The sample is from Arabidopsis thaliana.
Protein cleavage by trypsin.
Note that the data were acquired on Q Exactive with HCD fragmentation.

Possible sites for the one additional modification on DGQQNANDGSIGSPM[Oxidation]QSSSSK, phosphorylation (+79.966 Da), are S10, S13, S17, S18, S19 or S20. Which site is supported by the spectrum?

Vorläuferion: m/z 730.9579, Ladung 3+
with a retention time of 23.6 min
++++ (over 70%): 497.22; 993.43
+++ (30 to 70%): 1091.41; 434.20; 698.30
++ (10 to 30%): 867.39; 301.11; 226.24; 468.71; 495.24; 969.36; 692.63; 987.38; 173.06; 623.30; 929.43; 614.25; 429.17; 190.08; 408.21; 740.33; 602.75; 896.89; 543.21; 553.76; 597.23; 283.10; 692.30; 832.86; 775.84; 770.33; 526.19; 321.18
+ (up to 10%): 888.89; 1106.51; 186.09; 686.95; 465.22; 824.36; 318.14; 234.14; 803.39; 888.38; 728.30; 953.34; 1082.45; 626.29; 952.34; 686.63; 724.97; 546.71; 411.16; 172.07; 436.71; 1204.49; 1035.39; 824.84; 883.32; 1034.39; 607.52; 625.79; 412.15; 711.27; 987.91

Answer: S13 (DGQQNANDGSIGS[Phospho]PM[Oxidation]QSSSSK). It is S13, and not S10, that fits y11(2+) at 602.75, b10 at 987.38 and y10 at 1091.41. S13 accounts for y8(2+) at 434.20, y5 at 495.24 and y8 at 867.39, which S17 cannot do. Supporting ion data: y8(2+) at 434.20, y5 at 495.24 and y8 at 867.39. Fit: S13, not S18.

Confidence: high, 99%
Fragment matches: y2 = 234.14; y3 = 321.18; y4 = 408.21; y5 = 495.24; y6 = 623.30; y7 = 770.33; y8 = 867.39; y8(2+) = 434.20; y9 = 1034.39; y10 = 1091.41; y11 = 1204.49; y11(2+) = 602.75; b2 = 173.06; b3 = 301.11; b4 = 429.17; b5 = 543.21; b6 = 614.25; b7 = 728.30; b10 = 987.38; y8-CH4SO = 803.39; y9-H3PO4(2+) = 468.71; y10-H3PO4 = 993.43; y10-H3PO4(2+) = 497.22; y11-H3PO4 = 1106.51; y11-H3PO4(2+) = 553.76; y13-H3PO4(2+) = 625.79; y15-H3PO4(2+) = 740.33; y16-H3PO4(2+) = 775.84; y17-H3PO4(2+) = 832.86; y18-H3PO4(2+) = 896.89; b3-H2O = 283.10; b4-H2O = 411.16; b4-NH3 = 412.15; b5-NH3 = 526.19; b6-NH3 = 597.23; b7-NH3 = 711.27; b9-NH3 = 883.32; b10-H2O = 969.36; b11-H2O = 1082.45; precursor-H3PO4(3+) = 698.30; int GQ = 186.09; y13-H3PO4(2+) 13C = 626.29; y9 13C = 1035.39